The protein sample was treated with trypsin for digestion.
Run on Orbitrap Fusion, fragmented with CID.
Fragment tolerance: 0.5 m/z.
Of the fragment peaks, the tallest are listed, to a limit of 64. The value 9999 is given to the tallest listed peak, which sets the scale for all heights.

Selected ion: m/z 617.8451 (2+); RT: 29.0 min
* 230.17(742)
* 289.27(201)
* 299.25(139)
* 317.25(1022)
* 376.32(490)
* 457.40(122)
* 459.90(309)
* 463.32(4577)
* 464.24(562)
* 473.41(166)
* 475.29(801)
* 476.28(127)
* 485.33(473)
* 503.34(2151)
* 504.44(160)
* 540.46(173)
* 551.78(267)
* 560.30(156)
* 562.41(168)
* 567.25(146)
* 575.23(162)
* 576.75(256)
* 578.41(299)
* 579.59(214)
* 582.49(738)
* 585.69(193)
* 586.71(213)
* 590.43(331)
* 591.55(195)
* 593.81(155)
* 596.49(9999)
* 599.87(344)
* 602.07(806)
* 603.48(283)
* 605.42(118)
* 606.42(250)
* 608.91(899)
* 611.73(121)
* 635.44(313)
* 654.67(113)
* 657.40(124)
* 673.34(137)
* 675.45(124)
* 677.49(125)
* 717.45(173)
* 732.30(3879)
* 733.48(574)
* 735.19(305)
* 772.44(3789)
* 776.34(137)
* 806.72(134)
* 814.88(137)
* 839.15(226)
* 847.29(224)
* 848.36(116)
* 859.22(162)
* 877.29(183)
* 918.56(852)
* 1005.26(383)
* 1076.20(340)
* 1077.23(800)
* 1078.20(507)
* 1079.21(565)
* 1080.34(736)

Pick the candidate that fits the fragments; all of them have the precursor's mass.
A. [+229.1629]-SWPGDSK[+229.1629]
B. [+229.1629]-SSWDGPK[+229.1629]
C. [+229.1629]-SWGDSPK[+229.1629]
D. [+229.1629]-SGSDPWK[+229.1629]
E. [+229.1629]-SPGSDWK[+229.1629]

Answer: A, [+229.1629]-SWPGDSK[+229.1629].

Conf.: 99%
Ions assigned:
ion	m/z
a1	289.27
b1	317.25
y1	376.32
y6++	459.90
y2	463.32
y2 13C	464.24
a2	475.29
b2-H2O	485.33
b2	503.34
b2 13C	504.44
y3	578.41
b3-H2O	582.49
precursor-H2O++	608.91
y4	635.44
y5	732.30
y5 13C	733.48
b5	772.44
y6	918.56